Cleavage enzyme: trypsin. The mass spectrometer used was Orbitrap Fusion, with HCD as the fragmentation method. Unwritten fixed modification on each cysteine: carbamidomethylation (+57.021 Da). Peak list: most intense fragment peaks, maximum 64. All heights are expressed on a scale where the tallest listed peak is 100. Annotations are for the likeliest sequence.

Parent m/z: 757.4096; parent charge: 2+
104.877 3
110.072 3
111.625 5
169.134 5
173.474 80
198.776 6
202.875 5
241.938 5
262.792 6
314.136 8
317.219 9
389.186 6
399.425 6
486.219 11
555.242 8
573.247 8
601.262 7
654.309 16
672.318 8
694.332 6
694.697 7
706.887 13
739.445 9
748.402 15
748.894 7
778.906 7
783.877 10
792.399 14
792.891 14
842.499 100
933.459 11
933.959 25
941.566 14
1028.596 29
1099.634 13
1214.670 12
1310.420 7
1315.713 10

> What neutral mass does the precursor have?
1512.805 Da, calculated as (m/z − 1.00728) × 2.

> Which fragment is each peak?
[(317.219, "y3 +LGK"), (842.499, "y8"), (941.566, "y9 +V"), (1028.596, "y10 +S"), (1099.634, "y11 +A"), (1214.670, "y12 +D"), (1315.713, "y13 +T"), (706.887, "y14++ +P"), (486.219, "b5"), (573.247, "b6 +S"), (672.318, "b7 +V"), (555.242, "b6-H2O"), (654.309, "b7-H2O"), (748.402, "p-H2O++"), (748.894, "p-NH3++"), (314.136, "PTD internal")]

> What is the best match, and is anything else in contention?
TPTDASVPVETVLGK
Assignment confidence: near certain
Lower-ranked matches: none found

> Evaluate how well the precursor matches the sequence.
Calculation gives m/z 757.4090, hence an error of +0.7 ppm.